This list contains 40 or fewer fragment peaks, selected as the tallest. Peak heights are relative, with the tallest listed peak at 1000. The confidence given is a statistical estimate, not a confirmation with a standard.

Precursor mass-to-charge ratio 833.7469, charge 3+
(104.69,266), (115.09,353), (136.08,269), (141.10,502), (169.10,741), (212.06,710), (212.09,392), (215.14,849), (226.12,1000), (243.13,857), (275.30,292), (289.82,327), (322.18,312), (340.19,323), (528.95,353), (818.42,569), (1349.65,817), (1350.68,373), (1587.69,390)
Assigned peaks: 136.08 imm. Y, 141.10 internal-PA-CO, 169.10 internal-PA, 215.14 a2, 226.12 internal-PQ, 243.13 b2, 322.18 b3-H2O, 340.19 b3, 818.42 y7, 1349.65 y12
Best hit: ELPAPQSEAVQPEYAAPKTESEK
Chance of being right: 0.60
Runners-up: another sequence or form - 0.40
Precursor neutral mass: 2498.219 Da

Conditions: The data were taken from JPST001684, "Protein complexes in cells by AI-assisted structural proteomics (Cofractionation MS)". The origin of the sample is Bacillus subtilis subsp. subtilis str. 168. Conditions of this sample: strain: 168. Protein cleavage by trypsin. Run on Q Exactive.